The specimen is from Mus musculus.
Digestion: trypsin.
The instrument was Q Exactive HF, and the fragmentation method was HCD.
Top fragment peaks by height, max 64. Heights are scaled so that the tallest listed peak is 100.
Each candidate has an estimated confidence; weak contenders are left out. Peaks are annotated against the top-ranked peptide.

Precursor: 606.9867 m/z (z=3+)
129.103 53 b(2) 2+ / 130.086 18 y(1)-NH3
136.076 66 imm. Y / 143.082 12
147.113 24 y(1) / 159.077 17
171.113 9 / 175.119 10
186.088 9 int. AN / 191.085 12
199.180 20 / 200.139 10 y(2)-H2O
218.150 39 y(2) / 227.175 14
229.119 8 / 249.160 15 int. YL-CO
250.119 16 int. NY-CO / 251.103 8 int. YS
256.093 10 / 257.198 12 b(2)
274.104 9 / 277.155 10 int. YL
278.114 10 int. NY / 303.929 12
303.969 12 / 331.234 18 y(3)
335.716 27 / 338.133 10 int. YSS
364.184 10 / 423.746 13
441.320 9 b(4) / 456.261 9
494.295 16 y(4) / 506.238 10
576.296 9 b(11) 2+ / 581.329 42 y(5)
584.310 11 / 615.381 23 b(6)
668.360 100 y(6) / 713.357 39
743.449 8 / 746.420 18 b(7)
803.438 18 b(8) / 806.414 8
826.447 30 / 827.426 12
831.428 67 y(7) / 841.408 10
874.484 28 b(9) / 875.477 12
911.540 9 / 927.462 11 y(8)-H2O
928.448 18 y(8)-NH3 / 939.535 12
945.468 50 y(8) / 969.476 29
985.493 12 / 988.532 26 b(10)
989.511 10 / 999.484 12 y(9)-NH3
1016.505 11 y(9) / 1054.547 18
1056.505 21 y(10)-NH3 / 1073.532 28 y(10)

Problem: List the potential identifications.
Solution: KKALSSMGANYSSYLAK, 0.99

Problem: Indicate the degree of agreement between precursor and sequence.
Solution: +2.0 ppm, based on a calculated m/z of 606.9855.

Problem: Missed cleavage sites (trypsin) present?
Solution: 2: after K1 and K2.

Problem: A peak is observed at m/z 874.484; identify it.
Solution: m/z 874.484, ion b(9), the first 9 residues (KKALSSMGA), charge 1+.

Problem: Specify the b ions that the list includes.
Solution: b2, b4, b6, b7, b8, b9, b10 and b11.